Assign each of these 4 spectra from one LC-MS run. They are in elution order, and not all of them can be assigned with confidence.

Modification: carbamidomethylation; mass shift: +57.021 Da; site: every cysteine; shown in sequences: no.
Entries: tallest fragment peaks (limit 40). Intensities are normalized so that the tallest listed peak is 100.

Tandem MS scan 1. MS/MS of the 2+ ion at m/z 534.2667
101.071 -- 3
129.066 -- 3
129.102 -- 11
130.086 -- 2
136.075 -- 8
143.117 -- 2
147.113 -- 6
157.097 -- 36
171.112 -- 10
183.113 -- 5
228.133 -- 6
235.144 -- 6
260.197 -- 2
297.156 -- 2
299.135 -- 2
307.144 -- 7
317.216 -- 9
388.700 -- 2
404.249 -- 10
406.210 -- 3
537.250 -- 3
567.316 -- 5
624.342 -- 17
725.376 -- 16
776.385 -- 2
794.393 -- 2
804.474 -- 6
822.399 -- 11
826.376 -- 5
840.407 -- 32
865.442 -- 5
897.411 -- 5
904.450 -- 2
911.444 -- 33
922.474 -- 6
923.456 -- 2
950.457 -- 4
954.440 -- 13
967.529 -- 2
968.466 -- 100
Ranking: unknown

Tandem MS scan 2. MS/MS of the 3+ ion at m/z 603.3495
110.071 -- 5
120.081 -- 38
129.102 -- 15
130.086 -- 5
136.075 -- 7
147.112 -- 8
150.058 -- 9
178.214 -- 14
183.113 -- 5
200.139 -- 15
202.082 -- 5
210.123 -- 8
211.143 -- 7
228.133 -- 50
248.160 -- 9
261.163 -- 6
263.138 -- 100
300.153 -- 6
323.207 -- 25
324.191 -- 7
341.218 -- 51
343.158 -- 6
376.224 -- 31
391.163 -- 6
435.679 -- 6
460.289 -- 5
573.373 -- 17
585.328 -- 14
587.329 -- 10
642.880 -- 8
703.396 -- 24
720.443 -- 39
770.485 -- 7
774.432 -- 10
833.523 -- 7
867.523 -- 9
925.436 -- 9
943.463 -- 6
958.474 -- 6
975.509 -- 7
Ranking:
* KAIFIFLSNAGGDLITK, confident
Matched peaks: {"immonium F": 120.081, "y1-H2O": 129.102, "y1-NH3": 130.086, "y1": 147.112, "b2-NH3": 183.113, "b2": 200.139, "y2": 248.160, "int(GGDL)": 343.158, "b4": 460.289, "b5": 573.373, "y7": 703.396, "b6": 720.443, "y8": 774.432, "b7": 833.523, "y10-NH3": 958.474, "y10": 975.509}

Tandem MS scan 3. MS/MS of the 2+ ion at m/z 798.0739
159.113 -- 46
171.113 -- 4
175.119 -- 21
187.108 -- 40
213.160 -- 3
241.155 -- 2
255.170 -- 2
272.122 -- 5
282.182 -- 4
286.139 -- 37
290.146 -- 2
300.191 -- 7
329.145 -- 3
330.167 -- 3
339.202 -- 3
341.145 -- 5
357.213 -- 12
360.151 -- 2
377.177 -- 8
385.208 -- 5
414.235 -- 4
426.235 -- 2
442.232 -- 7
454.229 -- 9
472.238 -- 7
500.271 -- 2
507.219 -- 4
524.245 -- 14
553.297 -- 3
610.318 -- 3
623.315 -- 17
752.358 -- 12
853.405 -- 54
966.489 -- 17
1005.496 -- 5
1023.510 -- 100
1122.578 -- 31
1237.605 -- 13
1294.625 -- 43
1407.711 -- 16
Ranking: unidentified

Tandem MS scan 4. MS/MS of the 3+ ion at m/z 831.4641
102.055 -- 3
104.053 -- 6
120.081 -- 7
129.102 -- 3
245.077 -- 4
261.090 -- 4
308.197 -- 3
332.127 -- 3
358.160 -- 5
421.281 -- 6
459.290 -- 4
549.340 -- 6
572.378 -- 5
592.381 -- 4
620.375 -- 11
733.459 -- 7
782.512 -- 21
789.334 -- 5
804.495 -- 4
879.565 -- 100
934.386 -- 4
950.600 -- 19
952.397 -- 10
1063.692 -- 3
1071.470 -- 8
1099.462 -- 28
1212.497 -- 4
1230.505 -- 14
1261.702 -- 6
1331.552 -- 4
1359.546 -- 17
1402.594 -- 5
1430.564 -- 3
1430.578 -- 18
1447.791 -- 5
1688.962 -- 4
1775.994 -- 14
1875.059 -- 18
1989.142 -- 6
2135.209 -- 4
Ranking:
* EDLFIVSKLWPTFFERPLVR, leaning
Matched peaks: {"a1": 102.055, "immonium F": 120.081, "b2": 245.077, "b3": 358.160, "y10": 1261.702, "y11": 1447.791, "y13": 1688.962, "y14": 1775.994, "y15": 1875.059, "y17": 2135.209}

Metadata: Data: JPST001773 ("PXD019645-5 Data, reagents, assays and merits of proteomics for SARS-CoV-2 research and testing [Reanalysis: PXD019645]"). Digested with trypsin. What were the spectra measured on? Orbitrap Fusion Lumos.